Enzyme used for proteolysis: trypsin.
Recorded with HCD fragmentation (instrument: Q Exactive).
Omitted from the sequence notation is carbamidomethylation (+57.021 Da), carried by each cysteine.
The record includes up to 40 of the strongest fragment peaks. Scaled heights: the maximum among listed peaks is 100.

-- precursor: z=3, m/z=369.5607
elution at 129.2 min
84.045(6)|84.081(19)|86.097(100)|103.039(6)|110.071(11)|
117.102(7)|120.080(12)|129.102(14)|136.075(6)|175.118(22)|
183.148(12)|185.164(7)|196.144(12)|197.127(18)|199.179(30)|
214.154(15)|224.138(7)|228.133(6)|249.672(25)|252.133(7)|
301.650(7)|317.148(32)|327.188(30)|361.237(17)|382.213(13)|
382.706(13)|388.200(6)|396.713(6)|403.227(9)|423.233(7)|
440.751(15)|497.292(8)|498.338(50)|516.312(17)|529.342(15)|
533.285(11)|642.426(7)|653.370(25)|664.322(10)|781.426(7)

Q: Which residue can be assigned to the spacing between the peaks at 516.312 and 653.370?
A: Difference 137.058, in line with histidine (H) (residue mass 137.059).

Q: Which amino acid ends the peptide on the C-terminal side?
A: R, that is, arginine.

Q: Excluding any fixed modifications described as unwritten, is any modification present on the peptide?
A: The answer is no.

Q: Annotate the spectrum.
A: 86.097 Imm-L/I, 199.179 a2, 327.188 y5++, 653.370 y5, 175.118 y1, 516.312 y4, 440.751 y7++, 382.213 y6-H2O++, 382.706 y6-NH3++, 110.071 Imm-H, 403.227 y3, 497.292 y8++, 781.426 y6, 228.133 int VQ, 84.045 Imm-Q-NH3

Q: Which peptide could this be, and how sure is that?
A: LIVQHLIDR
Assignment confidence: 99%